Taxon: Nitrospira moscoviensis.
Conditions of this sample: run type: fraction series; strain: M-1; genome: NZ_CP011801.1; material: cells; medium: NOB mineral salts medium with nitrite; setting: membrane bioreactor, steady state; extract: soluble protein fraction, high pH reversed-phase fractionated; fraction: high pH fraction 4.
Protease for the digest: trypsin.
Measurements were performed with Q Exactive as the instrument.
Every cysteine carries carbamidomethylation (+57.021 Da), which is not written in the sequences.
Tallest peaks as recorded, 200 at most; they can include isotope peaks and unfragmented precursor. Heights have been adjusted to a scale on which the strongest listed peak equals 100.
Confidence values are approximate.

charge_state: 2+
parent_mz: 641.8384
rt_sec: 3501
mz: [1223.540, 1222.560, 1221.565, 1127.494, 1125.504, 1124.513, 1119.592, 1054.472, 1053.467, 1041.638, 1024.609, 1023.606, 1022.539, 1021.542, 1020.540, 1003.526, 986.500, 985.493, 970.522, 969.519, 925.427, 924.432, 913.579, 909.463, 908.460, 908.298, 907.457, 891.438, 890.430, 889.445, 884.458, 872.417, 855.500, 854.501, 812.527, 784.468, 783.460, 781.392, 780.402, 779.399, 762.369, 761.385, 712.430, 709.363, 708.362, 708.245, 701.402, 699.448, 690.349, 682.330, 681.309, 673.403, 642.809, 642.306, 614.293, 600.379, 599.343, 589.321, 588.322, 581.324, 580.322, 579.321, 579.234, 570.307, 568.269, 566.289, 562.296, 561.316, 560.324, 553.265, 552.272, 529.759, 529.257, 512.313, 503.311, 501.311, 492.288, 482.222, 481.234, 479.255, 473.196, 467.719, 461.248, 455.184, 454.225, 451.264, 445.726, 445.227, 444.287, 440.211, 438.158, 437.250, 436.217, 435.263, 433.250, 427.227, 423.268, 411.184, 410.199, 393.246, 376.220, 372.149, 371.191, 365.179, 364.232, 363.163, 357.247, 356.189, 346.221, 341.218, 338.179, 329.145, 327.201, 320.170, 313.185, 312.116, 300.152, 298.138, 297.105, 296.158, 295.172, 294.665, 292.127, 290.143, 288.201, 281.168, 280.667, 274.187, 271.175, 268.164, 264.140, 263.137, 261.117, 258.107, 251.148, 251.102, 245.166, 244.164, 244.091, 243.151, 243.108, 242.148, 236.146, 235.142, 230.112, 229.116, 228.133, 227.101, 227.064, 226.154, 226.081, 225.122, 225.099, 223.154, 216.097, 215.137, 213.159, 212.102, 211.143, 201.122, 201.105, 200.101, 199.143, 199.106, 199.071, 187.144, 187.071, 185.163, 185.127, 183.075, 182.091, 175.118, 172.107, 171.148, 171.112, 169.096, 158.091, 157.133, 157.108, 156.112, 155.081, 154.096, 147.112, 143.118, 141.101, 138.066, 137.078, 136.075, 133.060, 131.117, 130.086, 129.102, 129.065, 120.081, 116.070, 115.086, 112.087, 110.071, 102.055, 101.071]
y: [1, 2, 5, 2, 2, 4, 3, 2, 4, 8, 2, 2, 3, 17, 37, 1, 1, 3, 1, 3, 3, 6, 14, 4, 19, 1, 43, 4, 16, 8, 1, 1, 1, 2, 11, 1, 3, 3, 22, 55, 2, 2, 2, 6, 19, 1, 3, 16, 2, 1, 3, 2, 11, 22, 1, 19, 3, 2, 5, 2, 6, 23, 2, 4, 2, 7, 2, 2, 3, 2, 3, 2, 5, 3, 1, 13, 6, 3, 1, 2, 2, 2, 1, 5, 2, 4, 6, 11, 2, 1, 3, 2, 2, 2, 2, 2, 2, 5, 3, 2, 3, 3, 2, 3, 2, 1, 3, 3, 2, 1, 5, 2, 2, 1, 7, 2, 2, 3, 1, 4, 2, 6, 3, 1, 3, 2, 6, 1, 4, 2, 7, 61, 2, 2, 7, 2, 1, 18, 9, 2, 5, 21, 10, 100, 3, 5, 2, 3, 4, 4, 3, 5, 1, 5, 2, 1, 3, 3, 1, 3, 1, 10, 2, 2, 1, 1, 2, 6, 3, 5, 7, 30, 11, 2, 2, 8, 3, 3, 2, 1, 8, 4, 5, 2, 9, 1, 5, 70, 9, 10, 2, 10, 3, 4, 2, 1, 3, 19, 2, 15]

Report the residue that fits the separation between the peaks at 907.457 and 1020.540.
gap=113.083; residue=leucine or isoleucine (L/I); residue mass=113.084

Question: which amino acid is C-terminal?
It is arginine (R).

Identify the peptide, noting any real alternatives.
1) YVIQAESGFIR - 99%

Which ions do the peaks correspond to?
101.071 is immonium Q | 102.055 is immonium E | 112.087 is immonium R-NH3 | 120.081 is immonium F | 136.075 is immonium Y | 137.078 is immonium Y 13C | 157.108 is y1-H2O | 158.091 is y1-NH3 | 172.107 is internal-QA-CO | 175.118 is y1 | 185.163 is internal-VI-CO | 200.101 is internal-QA | 201.105 is internal-QA 13C | 213.159 is internal-VI | 235.142 is a2 | 236.146 is a2 13C | 242.148 is internal-IQ | 243.151 is internal-IQ 13C | 263.137 is b2 | 264.140 is b2 13C | 271.175 is y2-NH3 | 288.201 is y2 | 292.127 is internal-SGF | 313.185 is internal-IQA | 329.145 is internal-QAE | 341.218 is internal-VIQ | 376.220 is b3 | 445.227 is y8-H2O²⁺ | 445.726 is y8-H2O²⁺ 13C | 492.288 is y4 | 561.316 is y5-H2O | 562.296 is y5-NH3 | 579.321 is y5 | 580.322 is y5 13C | 581.324 is y5 13C2 | 690.349 is y6-H2O | 708.362 is y6 | 709.363 is y6 13C | 761.385 is y7-H2O | 762.369 is y7-NH3 | 779.399 is y7 | 780.402 is y7 13C | 889.445 is y8-H2O | 890.430 is y8-NH3 | 891.438 is y8-NH3 13C | 907.457 is y8 | 908.460 is y8 13C | 909.463 is y8 13C2 | 1020.540 is y9 | 1021.542 is y9 13C | 1022.539 is y9 13C2
Likely interfering peptide: HLLSHLPAEGSVDEVYR (3+, m/z 641.33): 251.148 is b2 | 338.179 is y2 | 364.232 is b3 | 437.250 is y3 | 451.264 is b4 | 566.289 is y4 | 588.322 is b5 | 701.402 is b6 | 924.432 is y8 | 1124.513 is y10 | 1221.565 is y11